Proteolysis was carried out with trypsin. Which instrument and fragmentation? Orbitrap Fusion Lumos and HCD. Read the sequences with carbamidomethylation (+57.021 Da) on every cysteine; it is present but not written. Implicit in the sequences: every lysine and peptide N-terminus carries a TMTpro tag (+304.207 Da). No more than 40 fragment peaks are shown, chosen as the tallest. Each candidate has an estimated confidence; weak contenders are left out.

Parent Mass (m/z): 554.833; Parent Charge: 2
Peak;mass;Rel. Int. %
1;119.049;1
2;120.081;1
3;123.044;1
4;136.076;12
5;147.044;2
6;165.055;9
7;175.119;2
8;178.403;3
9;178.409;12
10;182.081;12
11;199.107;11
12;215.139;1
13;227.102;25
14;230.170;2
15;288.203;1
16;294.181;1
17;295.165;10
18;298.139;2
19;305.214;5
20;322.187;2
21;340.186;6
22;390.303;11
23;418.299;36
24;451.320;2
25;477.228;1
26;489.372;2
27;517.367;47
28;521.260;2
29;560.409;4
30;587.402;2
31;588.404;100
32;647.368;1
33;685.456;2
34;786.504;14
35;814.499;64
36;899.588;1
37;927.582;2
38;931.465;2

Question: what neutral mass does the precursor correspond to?
The neutral mass is 1107.651 Da, from (m/z − 1.00728) × 2.

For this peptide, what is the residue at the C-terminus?
That is tyrosine (Y).

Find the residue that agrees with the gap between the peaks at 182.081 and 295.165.
Observed 113.084, residue mass 113.084, matched to leucine or isoleucine (L/I).

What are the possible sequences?
IVAPELY
Conf.: 0.99

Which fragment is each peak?
imm Y = 136.076 | y1 = 182.081 | internal-PE-CO = 199.107 | internal-PE = 227.102 | y2 = 295.165 | internal-APE = 298.139 | tag ion = 305.214 | internal-PEL = 340.186 | a1 = 390.303 | b1 = 418.299 | a2 = 489.372 | b2 = 517.367 | y4 = 521.260 | a3 = 560.409 | b3 = 588.404 | b4 = 685.456 | a5 = 786.504 | b5 = 814.499 | a6 = 899.588 | b6 = 927.582

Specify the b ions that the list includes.
b1, b2, b3, b4, b5 and b6.

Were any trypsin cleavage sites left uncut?
No, none.